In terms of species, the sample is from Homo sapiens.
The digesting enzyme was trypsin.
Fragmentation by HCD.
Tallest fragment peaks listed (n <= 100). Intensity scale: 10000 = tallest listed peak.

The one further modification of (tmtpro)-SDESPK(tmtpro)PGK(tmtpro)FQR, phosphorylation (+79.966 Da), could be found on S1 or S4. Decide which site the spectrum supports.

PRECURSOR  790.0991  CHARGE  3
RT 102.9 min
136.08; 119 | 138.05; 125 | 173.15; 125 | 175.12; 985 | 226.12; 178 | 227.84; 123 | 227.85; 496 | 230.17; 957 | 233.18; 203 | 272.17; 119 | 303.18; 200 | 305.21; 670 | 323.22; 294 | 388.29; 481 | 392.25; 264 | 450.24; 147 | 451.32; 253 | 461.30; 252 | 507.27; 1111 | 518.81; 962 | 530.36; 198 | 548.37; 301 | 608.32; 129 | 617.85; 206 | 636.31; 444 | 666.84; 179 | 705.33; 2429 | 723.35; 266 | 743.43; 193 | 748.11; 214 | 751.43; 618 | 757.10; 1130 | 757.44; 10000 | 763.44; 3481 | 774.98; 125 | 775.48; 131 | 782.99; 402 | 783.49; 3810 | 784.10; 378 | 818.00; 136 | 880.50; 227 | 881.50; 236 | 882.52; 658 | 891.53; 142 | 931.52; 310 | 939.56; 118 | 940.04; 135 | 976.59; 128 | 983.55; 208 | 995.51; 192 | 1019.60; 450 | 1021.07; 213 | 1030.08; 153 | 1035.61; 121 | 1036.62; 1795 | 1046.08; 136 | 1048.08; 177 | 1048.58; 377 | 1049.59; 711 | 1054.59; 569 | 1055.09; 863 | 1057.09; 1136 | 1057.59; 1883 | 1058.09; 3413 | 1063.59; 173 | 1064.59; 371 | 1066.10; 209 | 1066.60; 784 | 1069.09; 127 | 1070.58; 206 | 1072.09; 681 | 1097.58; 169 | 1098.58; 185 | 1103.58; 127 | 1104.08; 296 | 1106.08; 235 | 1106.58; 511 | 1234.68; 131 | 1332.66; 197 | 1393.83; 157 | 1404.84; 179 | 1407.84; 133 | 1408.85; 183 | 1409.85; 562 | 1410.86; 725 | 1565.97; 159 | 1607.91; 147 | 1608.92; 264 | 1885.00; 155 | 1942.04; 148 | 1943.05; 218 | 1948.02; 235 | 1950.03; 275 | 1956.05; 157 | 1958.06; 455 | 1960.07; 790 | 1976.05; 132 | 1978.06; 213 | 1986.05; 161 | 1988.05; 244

It is on S4, making the peptide (tmtpro)-SDES(ph)PK(tmtpro)PGK(tmtpro)FQR. The site that agrees with b2+ at 507.27, b3+ at 636.31 and y10++ at 931.52 is S4 and not S1.

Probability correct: 0.99
Fragment assignments: 175.12 = y1+, 303.18 = y2+, 450.24 = y3+, 939.56 = y5+, 1036.62 = y6+, 518.81 = y6++, 1565.97 = y8+, 783.49 = y8++, 931.52 = y10++, 392.25 = b1+, 507.27 = b2+, 636.31 = b3+, 1332.66 = b6+, 666.84 = b6++, 1097.58 = b11++, 1019.60 = y6-NH3+, 774.98 = y8-NH3++, 818.00 = y9-H3PO4++, 882.52 = y10-H3PO4++, 940.04 = y11-H3PO4++, 705.33 = b4-H3PO4+, 1234.68 = b6-H3PO4+, 617.85 = b6-H3PO4++, 608.32 = a3+, 757.44 = precursor-H3PO4+++, 784.10 = precursor-H2O+++, 530.36 = internal PK(tmtpro), 305.21 = tag ion, 775.48 = y8-NH3++ 13C